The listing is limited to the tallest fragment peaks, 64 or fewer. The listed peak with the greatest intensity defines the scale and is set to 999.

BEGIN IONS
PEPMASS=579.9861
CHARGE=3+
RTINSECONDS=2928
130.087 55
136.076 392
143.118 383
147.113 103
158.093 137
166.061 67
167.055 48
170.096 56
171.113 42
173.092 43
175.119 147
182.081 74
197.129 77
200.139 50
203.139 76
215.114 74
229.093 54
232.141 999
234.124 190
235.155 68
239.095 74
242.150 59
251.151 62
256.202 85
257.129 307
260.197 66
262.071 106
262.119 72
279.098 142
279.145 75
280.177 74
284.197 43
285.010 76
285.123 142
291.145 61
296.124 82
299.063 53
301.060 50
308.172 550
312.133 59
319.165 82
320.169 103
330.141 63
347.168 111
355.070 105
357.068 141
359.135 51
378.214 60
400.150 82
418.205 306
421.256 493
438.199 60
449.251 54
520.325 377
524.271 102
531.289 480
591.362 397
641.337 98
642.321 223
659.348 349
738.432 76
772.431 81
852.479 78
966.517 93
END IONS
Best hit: [+57.0215]-IHLVAFNNLQLADGR
Assignment confidence: 0.85
Runners-up: none
Elemental formula: C77H124N24O22; Precursor error: +2.5 ppm; Share of listed intensity explained: 65%; Cleavages seen: 14 of 14; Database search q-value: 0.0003; Source protein: Thrombospondin-4 (THBS4, F7E0P3); Residues: 109-123; Organism: Equus caballus; Precursor neutral mass: 1736.936 Da; Order taken from the database: none
Interpreted peaks: 143.12 = a1 | 158.09 = y1-NH3 | 171.11 = b1 | 175.12 = y1 | 215.11 = y2-NH3 | 229.09 = NN internal | 232.14 = y2 | 234.12 = FN-CO internal | 242.15 = LQ internal | 251.15 = HL internal | 262.12 = FN internal | 280.18 = a2 | 284.20 = LVA internal | 308.17 = b2 | 330.14 = y3-NH3 | 347.17 = y3 | 418.21 = y4 | 421.26 = b3 | 520.33 = b4 | 531.29 = y5 | 591.36 = b5 | 641.34 = y6-H2O | 642.32 = y6-NH3 | 659.35 = y6 | 738.43 = b6 | 772.43 = y7 | 852.48 = b7 | 966.52 = b8

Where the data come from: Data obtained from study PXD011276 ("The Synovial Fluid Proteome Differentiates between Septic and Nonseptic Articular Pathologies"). Sampled organism(s): Equus caballus. Experimental condition: material: synovial fluid; health: healthy; collection: post mortem, abattoir; extract: ProteoMiner low-abundance protein enrichment, on-bead tryptic digest. Cleaved with trypsin. Note that the instrument was Q Exactive.